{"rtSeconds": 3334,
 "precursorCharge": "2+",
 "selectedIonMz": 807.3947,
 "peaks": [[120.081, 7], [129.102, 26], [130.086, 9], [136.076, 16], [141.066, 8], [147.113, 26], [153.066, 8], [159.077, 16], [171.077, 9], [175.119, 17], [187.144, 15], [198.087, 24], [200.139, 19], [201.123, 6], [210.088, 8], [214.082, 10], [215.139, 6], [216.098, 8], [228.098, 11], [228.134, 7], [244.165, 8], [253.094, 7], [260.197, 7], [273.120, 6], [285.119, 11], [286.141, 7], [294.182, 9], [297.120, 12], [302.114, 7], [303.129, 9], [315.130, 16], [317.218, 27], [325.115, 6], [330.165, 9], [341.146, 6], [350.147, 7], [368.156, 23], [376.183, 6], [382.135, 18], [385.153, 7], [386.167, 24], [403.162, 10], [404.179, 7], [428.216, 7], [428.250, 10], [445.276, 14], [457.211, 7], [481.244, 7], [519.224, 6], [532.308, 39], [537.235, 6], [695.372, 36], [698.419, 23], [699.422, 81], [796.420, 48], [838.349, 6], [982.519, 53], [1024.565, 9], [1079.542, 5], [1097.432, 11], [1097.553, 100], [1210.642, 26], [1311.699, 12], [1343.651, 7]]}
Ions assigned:
- y1, 147.113
- y2, 260.197
- y3, 317.218
- y4, 445.276
- y5, 532.308
- y6, 695.372
- y7, 796.420
- b2, 159.077
- b3, 216.098
- b4, 303.129
- b5, 404.179
- y1-H2O, 129.102
- y1-NH3, 130.086
- y4-NH3, 428.250
- b2-H2O, 141.066
- b3-H2O, 198.087
- b4-H2O, 285.119
- b5-H2O, 386.167
- a5, 376.183
- int SQG, 273.120
- int TID, 330.165
- int DWT-H2O, 385.153
- int DWT, 403.162
- imm. Y, 136.076
First choice: ASGSTIDWTYSQGIK
Certainty: near certain
Monoisotopic mass: 1612.7733 Da
Share of listed intensity explained: 40%
Protein's organism: Homo sapiens
Observed mass: 1612.775 Da

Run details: Species: Homo sapiens. Sample details: clinical group: histologically normal; time: fetal; material: gut; extract: basic reversed-phase peptide fractionation; method: basic reversed-phase fractionation, LTQ Orbitrap Elite; fraction: 11. The method of fragmentation was HCD.